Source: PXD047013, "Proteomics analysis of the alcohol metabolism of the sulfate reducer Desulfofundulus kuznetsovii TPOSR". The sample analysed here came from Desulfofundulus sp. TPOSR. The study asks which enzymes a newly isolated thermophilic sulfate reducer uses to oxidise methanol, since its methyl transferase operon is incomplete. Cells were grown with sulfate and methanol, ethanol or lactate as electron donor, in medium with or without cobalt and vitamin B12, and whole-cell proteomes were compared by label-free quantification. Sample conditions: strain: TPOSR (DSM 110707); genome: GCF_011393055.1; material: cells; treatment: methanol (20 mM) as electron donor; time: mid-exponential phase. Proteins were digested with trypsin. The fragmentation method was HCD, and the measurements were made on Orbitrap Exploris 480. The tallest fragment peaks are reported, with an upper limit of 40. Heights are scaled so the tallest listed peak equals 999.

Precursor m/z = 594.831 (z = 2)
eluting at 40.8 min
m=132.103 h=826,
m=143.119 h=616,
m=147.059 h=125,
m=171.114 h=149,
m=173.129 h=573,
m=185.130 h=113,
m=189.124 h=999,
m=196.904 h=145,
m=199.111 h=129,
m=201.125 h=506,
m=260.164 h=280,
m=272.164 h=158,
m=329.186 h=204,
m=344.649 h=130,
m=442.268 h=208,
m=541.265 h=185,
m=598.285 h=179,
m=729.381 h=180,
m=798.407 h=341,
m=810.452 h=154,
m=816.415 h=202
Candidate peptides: {"SLAGLSSAELAGL": 0.99}
Calculated monoisotopic mass: 1187.6398 Da
Intensity explained: 74%
Cleavages seen: 8 of 12
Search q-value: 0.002
Protein match: Triosephosphate isomerase (tpiA, A0A1M6C4Q7)
Neutral mass: 1187.647 Da
Stretches of unproven order: S1-L2, S6-E9
Fragment ions:
ion	m/z
y1	132.10
y2	189.12
y3	260.16
b2	201.13
b3	272.16
b4	329.19
b5	442.27
b9	816.42
y2-H2O	171.11
y8-H2O	729.38
b9-H2O	798.41
a2	173.13
internal-LA	185.13